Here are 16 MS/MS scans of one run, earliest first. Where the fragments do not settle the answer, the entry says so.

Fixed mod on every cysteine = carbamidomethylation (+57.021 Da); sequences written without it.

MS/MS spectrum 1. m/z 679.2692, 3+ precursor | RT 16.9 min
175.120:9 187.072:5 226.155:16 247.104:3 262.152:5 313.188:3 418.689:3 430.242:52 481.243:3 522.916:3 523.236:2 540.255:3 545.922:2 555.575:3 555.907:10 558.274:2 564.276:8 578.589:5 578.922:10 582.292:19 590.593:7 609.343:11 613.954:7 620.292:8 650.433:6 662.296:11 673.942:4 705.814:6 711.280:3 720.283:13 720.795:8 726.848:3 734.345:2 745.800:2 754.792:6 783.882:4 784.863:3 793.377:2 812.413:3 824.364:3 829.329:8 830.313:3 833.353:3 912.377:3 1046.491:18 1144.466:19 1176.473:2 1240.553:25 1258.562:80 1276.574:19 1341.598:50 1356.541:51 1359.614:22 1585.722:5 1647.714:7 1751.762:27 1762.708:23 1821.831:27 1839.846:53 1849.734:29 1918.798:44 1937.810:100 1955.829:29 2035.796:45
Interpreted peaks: y1 at 175.12, b2 at 187.07, internal PK at 226.16, y2 at 262.15, y4 at 430.24, b5-98 at 481.24, b6-98 at 582.29, b13-18^2 at 711.28, b13^2 at 720.28, b14-98^2 at 754.79, y15-17^2 at 833.35, y10-98 at 1046.49, y10 at 1144.47, y12-98 at 1258.56, b13-98 at 1341.60, y12 at 1356.54, y13-98 at 1359.61, y16-98 at 1751.76, y16 at 1849.73, precursor at 2035.80
Shortlist:
1. ADS[Phospho]PKTPDRSGCSS[Phospho]PASR - 60%
2. ADS[Phospho]PKTPDRSGCS[Phospho]SPASR - 20%
3. ADS[Phospho]PKTPDRS[Phospho]GCSSPASR - 5%
4. anything else - 15%
Measured neutral mass: 2034.786 Da

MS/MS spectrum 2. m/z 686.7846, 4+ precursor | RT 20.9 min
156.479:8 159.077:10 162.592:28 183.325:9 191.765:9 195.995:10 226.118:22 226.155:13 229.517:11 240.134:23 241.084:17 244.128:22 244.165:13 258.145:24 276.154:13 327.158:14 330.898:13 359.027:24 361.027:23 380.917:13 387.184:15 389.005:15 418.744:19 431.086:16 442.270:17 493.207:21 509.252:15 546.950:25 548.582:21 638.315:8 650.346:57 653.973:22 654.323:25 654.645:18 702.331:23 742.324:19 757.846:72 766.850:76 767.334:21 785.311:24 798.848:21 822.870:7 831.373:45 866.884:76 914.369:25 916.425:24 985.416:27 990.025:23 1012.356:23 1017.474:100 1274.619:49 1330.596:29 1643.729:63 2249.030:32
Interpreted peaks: b2-18 at 226.12, internal KP at 226.16, b2 at 244.13, y2-18 at 258.15, y2 at 276.15, y3-18 at 387.18, b9-98^2 at 493.21, y11^2 at 702.33, internal PEKEEE at 742.32, y12-18^2 at 757.85, y12^2 at 766.85, y13-17^2 at 822.87, y13^2 at 831.37, y14^2 at 866.88, b8-98 at 914.37, b9-98 at 985.42, b8 at 1012.36, y8 at 1017.47, y10 at 1274.62, y13-18 at 1643.73
Shortlist:
1. DKEIS[Phospho]DDEAEEEEKPEKEEEEK - 90%
Modifications: phosphorylation on S5 | Chemical formula: C108H171N26O55P | Calculated monoisotopic mass: 2743.1121 Da | Matched intensity: 53% | Measured neutral mass: 2743.109 Da

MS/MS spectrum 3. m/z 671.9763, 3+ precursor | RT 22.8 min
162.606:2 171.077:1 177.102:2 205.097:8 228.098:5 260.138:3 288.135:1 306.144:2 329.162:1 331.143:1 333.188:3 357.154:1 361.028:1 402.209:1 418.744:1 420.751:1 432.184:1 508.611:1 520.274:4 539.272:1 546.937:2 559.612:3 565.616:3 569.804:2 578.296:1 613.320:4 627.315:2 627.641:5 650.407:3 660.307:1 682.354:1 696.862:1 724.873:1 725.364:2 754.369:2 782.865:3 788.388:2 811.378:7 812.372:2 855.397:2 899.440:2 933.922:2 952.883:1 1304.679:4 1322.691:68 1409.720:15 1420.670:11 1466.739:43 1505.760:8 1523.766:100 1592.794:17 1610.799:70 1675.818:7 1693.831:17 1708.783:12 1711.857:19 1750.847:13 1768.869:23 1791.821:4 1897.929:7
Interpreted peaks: a2 at 177.10, b2 at 205.10, b3-18 at 288.14, b3 at 306.14, y3 at 333.19, y4-98 at 402.21, b5-18 at 432.18, y10-98^2 at 520.27, y5-98 at 539.27, y11-98^2 at 569.80, y12-98^2 at 613.32, y14^2 at 754.37, y15^2 at 782.87, y16^2 at 811.38, y19^2 at 933.92, y13-98 at 1322.69, y14-98 at 1409.72, y13 at 1420.67, y15-98 at 1466.74, y16-98 at 1523.77, y17-98 at 1610.80, y17 at 1708.78, y18-98 at 1711.86, y19-98 at 1768.87, y18-18 at 1791.82
Shortlist:
1. FGTSGGSPSVGVTSRHS[Phospho]TGR - 85%
2. FGTSGGSPSVGVTS[Phospho]RHSTGR - 5%
Modifications: phosphorylation on S17 | Chemical formula: C79H129N28O32P | Calculated monoisotopic mass: 2012.9065 Da | Matched intensity: 77% | Measured neutral mass: 2012.907 Da

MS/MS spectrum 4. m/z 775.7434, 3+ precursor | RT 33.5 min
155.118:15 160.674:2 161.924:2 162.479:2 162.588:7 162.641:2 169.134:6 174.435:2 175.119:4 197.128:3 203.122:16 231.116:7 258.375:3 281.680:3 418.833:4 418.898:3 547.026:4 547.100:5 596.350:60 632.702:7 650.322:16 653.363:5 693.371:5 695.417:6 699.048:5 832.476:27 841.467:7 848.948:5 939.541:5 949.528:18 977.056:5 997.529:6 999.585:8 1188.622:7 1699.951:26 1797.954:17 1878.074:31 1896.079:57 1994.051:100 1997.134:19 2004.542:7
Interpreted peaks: internal PV-28 at 169.13, y1 at 175.12, internal PV at 197.13, a2 at 203.12, b2 at 231.12, y5 at 596.35, y6 at 695.42, y7 at 832.48, y15^2 at 848.95, y18^2 at 997.53, y16-98 at 1699.95, y18-98 at 1896.08, y18 at 1994.05, y19-98 at 1997.13
Shortlist:
1. VMTPVTSGKTS[Phospho]PVKHVPQPVR - 60%
2. VMTPVTSGKT[Phospho]SPVKHVPQPVR - 15%
3. VMTPVTS[Phospho]GKTSPVKHVPQPVR - 10%
Measured neutral mass: 2324.208 Da

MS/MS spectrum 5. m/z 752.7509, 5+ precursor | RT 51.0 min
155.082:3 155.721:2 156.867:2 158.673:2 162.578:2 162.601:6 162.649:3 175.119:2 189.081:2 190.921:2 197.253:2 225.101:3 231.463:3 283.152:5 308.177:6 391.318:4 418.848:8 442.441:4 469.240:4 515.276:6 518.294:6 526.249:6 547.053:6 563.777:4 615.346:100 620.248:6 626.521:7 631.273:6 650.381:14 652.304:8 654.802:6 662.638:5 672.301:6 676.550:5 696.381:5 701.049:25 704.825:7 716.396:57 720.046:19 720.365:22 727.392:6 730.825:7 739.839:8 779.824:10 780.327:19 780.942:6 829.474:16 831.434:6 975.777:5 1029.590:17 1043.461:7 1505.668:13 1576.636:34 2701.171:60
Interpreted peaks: internal PG at 155.08, b3-98 at 283.15, y6^2 at 308.18, internal PGSQV at 469.24, y5 at 518.29, internal PGPHH at 526.25, y6 at 615.35, b6-18 at 620.25, b13-98^2 at 654.80, y7 at 716.40, y15^2 at 780.94, y8 at 829.47, y10 at 1029.59, b15-98 at 1576.64
Shortlist:
1. RGS[Phospho]GVTVSSDDHQTS[Phospho]PGPHHPPHSLSLLTPGSQVK - 60%
2. RGS[Phospho]GVTVSSDDHQT[Phospho]SPGPHHPPHSLSLLTPGSQVK - 5%
3. RGSGVT[Phospho]VSSDDHQTS[Phospho]PGPHHPPHSLSLLTPGSQVK - 5%
4. RGSGVTVS[Phospho]SDDHQTS[Phospho]PGPHHPPHSLSLLTPGSQVK - 5%
5. anything else - 25%
Measured neutral mass: 3758.718 Da

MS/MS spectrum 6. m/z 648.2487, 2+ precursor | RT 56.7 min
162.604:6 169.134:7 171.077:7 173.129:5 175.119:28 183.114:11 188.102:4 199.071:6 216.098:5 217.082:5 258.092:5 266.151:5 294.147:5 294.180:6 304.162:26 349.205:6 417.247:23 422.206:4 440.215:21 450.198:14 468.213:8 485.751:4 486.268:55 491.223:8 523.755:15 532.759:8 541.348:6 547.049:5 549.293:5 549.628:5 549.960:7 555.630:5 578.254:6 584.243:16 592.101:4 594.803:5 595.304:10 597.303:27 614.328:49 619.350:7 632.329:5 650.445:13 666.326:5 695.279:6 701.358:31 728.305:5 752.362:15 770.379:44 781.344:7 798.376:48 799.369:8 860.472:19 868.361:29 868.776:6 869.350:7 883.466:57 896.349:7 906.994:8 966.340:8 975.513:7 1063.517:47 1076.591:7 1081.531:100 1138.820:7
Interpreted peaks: y1 at 175.12, b2-18 at 199.07, b2 at 217.08, y2 at 304.16, y3 at 417.25, y4-98 at 486.27, y8-98^2 at 491.22, y4 at 584.24, y5-98 at 614.33, y5-17 at 695.28, y6-98 at 701.36, y7-98 at 868.36, y7 at 966.34
Shortlist:
1. ESLS[Phospho]SQS[Phospho]LER - 99%
Modifications: phosphorylation on S4 and phosphorylation on S7 | Chemical formula: C45H80N14O26P2 | Calculated monoisotopic mass: 1294.4843 Da | Matched intensity: 31% | Measured neutral mass: 1294.483 Da

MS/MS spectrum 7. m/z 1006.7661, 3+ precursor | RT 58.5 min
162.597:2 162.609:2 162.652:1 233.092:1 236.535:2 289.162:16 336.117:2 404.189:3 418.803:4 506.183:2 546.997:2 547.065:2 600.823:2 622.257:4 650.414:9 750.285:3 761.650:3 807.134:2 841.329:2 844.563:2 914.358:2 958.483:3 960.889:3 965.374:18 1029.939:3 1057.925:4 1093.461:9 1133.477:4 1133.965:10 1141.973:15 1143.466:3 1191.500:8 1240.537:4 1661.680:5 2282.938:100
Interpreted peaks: y2 at 289.16, b3 at 336.12, y3 at 404.19, b5-18 at 506.18, y6 at 750.29, y16^2 at 960.89, y8 at 965.37, y18^2 at 1057.93, y9 at 1093.46, y20^2 at 1141.97, y21^2 at 1191.50, y10 at 1240.54, y13 at 1661.68, y20 at 2282.94
Shortlist:
1. YDGSTIVPAGHGSDYEEFKSQCADDNR - 90%
Modifications: only the fixed ones | Chemical formula: C126H184N36O49S | Calculated monoisotopic mass: 3017.2734 Da | Matched intensity: 74% | Measured neutral mass: 3017.276 Da

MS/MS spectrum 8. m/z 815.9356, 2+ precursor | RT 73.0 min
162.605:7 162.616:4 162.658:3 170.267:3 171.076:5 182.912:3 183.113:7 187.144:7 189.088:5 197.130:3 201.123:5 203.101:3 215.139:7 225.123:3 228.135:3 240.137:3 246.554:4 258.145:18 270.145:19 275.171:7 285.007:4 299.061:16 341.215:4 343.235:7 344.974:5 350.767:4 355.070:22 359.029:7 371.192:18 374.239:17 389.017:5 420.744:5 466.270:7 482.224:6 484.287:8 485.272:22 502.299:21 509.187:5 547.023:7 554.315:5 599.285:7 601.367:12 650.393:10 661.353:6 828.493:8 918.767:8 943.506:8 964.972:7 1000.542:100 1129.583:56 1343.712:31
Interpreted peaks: b2-18 at 171.08, internal TV-18 at 183.11, internal TL-28 at 187.14, b2 at 189.09, internal TL-18 at 197.13, internal TV at 201.12, internal TL at 215.14, internal NL at 228.14, y2-17 at 258.15, b3-18 at 270.15, y2 at 275.17, internal LVQ at 341.22, b4-18 at 371.19, y3 at 374.24, y4-18 at 484.29, y4-17 at 485.27, y4 at 502.30, y5 at 601.37, y7 at 828.49, y9 at 1000.54, b11 at 1129.58, y12 at 1343.71
Shortlist:
1. STVTLEGDNLVQVQK - 99%
Modifications: none | Chemical formula: C69H119N19O26 | Calculated monoisotopic mass: 1629.8574 Da | Matched intensity: 68% | Measured neutral mass: 1629.857 Da

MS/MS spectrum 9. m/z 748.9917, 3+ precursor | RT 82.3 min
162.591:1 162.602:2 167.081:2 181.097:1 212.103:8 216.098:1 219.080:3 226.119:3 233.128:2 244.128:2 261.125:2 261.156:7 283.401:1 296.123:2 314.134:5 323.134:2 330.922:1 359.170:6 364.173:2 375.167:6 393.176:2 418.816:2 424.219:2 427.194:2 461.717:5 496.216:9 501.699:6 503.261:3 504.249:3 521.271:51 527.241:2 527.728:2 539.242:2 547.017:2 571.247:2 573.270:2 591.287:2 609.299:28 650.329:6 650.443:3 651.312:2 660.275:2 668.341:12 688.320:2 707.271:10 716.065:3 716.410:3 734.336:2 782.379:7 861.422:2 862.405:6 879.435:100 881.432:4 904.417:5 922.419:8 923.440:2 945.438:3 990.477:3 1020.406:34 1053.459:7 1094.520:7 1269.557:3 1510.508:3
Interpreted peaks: internal PN at 212.10, internal SQ at 216.10, internal MS at 219.08, internal QP at 226.12, internal PY-28 at 233.13, y2-17 at 244.13, internal PY at 261.13, y2 at 261.16, internal PTD-18 at 296.12, internal PTD at 314.13, internal PNF at 359.17, internal PYN at 375.17, y3 at 424.22, b4 at 427.19, b9-98^2 at 461.72, b5-98 at 496.22, b9-18^2 at 501.70, y4-18 at 503.26, y8^2 at 504.25, y4 at 521.27, b10-98^2 at 527.24, b6-98 at 609.30, y5-17 at 651.31, y5 at 668.34, b6 at 707.27, y6 at 782.38, y7-17 at 862.41, y7 at 879.44, b9-98 at 922.42, y8-17 at 990.48, b9 at 1020.41, b10-98 at 1053.46, y9 at 1094.52
Shortlist:
1. TSTHS[Phospho]LPTDMSQPNFPYNK - 90%
Modifications: phosphorylation on S5 | Chemical formula: C94H142N25O35PS | Calculated monoisotopic mass: 2243.9558 Da | Matched intensity: 83% | Measured neutral mass: 2243.953 Da

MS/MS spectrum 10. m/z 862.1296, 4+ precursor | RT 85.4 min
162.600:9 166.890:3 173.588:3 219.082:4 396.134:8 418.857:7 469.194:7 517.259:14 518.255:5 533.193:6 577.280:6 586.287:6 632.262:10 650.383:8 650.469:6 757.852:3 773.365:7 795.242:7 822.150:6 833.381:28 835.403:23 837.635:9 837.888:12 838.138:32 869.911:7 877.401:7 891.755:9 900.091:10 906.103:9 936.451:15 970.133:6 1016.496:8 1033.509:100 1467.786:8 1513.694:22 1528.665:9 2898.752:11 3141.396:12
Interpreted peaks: b3 at 396.13, b4-64 at 469.19, y10^2 at 517.26, b4 at 533.19, y11-17^2 at 577.28, b5 at 632.26, y8 at 835.40, precursor-98^4 at 837.64, precursor-98^4 13C at 837.89, precursor-98^4 13C2 at 838.14, y9 at 936.45, y10 at 1033.51, y14 at 1513.69
Shortlist:
1. [Gln->pyro-Glu]-QM[Oxidation]HHVTSLDRGS[Phospho]EFLDVEDHPTCTAASLGR - 20%
2. [Gln->pyro-Glu]-QM[Oxidation]HHVTS[Phospho]LDRGSEFLDVEDHPTCTAASLGR - 20%
3. [Gln->pyro-Glu]-QM[Oxidation]HHVT[Phospho]SLDRGSEFLDVEDHPTCTAASLGR - 15%
4. anything else - 45%
Measured neutral mass: 3444.489 Da

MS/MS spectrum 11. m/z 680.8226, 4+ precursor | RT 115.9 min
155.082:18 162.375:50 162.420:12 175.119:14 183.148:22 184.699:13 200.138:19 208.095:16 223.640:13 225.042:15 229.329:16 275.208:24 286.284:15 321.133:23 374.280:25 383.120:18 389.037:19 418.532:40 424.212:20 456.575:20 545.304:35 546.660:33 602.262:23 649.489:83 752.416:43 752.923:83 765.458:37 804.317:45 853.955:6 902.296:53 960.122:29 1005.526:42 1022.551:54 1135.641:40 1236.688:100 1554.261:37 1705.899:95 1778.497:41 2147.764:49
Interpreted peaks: internal GP at 155.08, b2 at 200.14, y2 at 275.21, y3 at 374.28, b6-98 at 602.26, y13^2 at 752.42, y6 at 765.46, b8-98 at 804.32, b8 at 902.30, y8-17 at 1005.53, y8 at 1022.55, y9 at 1135.64, y10 at 1236.69, y15 at 1705.90
Shortlist:
1. AKS[Phospho]MDSSDLSDGPITLQEYLDVKK - 45%
2. AKSMDS[Phospho]SDLSDGPITLQEYLDVKK - 35%
3. AKSMDSS[Phospho]DLSDGPITLQEYLDVKK - 5%
Measured neutral mass: 2719.261 Da

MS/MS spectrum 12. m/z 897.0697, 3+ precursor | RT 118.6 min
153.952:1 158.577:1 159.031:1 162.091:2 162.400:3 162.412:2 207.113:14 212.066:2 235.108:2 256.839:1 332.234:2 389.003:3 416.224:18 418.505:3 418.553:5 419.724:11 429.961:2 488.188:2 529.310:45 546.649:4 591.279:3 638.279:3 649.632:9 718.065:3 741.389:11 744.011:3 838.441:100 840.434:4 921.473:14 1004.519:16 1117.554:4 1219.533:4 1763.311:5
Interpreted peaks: a2 at 207.11, b2 at 235.11, y4 at 416.22, y8^2 at 419.72, y5 at 529.31, y7 at 741.39, y8 at 838.44, y9-98 at 921.47, y22-17^2 at 1219.53
Shortlist:
1. SFNNSSGPDLQHWVTT[Phospho]PPDIPGSR - 85%
2. anything else - 15%
Modifications: phosphorylation on T16 | Chemical formula: C114H170N33O41P | Calculated monoisotopic mass: 2688.1970 Da | Matched intensity: 73% | Measured neutral mass: 2688.187 Da

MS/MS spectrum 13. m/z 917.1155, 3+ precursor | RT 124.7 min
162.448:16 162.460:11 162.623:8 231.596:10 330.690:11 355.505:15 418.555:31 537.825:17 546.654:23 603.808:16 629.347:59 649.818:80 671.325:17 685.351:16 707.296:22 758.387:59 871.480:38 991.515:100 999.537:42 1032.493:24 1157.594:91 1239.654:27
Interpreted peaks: y5 at 629.35, y6 at 758.39, y7 at 871.48, y18^2 at 991.52, y8 at 999.54, y10 at 1157.59
Shortlist:
1. GSQS[Phospho]NTLPAKGQETLSAQLEGFLHR - 40%
2. GS[Phospho]QSNTLPAKGQETLSAQLEGFLHR - 35%
3. GSQSNT[Phospho]LPAKGQETLSAQLEGFLHR - 15%
Measured neutral mass: 2748.325 Da

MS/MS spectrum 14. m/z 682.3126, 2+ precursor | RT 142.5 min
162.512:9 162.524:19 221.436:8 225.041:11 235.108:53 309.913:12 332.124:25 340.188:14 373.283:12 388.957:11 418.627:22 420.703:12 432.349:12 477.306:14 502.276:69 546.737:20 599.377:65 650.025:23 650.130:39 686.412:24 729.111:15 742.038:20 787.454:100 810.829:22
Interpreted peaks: a2 at 235.11, b3-98 at 332.12, internal PEL at 340.19, y3 at 373.28, y9-98^2 at 502.28, y5 at 599.38, y6 at 686.41, y7 at 787.45
Shortlist:
1. DFS[Phospho]FTSPELLK - 99%
Modifications: phosphorylation on S3 | Chemical formula: C60H91N12O22P | Calculated monoisotopic mass: 1362.6108 Da | Matched intensity: 58% | Measured neutral mass: 1362.611 Da

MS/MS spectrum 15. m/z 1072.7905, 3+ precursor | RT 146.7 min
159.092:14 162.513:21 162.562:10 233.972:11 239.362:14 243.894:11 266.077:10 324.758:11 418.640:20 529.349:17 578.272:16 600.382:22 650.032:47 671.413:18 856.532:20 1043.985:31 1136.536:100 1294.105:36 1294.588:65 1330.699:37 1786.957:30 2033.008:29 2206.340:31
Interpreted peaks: W immonium at 159.09, y5 at 529.35, y6 at 600.38, y7 at 671.41, y9 at 856.53, y21-98^2 at 1136.54, y23-98^2 at 1294.11, y13 at 1330.70
Shortlist:
1. TEDGEWEWS[Phospho]DDELDVESEEGKAAVAALR - 80%
2. TEDGEWEWSDDELDVES[Phospho]EEGKAAVAALR - 5%
Measured neutral mass: 3215.350 Da

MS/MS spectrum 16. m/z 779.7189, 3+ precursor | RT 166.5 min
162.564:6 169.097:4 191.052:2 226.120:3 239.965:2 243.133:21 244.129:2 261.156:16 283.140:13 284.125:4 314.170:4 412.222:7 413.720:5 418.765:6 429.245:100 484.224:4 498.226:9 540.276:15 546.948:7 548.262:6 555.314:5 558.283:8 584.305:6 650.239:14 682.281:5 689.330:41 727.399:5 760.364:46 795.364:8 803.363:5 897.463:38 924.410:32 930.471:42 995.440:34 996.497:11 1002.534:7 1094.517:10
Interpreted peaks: internal PA at 169.10, internal LE at 243.13, y2-17 at 244.13, y2 at 261.16, internal PAN at 283.14, internal LEA at 314.17, y4-17 at 412.22, b8-98^2 at 413.72, y4 at 429.25, b9^2 at 498.23, y5-18 at 540.28, b11-98^2 at 555.31, y5 at 558.28, b6-98 at 584.31, b6 at 682.28, y6 at 689.33, y7 at 760.36, b7 at 795.36, b9-98 at 897.46, b8 at 924.41, y9 at 930.47, b9 at 995.44, b10 at 1094.52
Shortlist:
1. ST[Phospho]KGDILEAVLEAGLAMEPANK - 65%
2. S[Phospho]TKGDILEAVLEAGLAMEPANK - 35%
Measured neutral mass: 2336.135 Da

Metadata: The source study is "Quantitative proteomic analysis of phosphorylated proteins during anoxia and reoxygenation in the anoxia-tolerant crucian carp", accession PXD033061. In terms of species, the sample is from Carassius carassius. Recorded for this sample: material: brain; extract: phosphopeptides (TiO2 enrichment). The peptides result from digestion with trypsin. The peptides were measured on Q Exactive.